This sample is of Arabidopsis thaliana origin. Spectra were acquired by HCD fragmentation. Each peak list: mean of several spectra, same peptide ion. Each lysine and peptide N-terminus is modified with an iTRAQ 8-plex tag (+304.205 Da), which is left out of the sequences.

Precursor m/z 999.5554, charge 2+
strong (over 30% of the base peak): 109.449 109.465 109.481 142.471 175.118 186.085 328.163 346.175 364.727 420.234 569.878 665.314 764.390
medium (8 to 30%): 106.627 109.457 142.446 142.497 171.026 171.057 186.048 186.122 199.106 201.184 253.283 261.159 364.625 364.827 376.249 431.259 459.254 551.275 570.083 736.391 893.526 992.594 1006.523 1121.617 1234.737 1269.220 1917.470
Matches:
1) DMNVIEVPTFLFIR [99%]
Mods: only the fixed ones
Intensity explained: 43%
Cleavages seen: 8 of 13
Species: Arabidopsis thaliana
Stretches of unproven order: P8-I13
Ion assignments: b(1) at 420.234; b(3) at 665.314; y(1) at 175.118; b(4) at 764.390; internal PTF-H2O at 328.163; internal PTF at 346.175; internal PTFL at 459.254; y(8) at 992.594; b(2) at 551.275; y(7) at 893.526; b(6) at 1006.523; y(10) at 1234.737; a(4) at 736.391; y(9) at 1121.617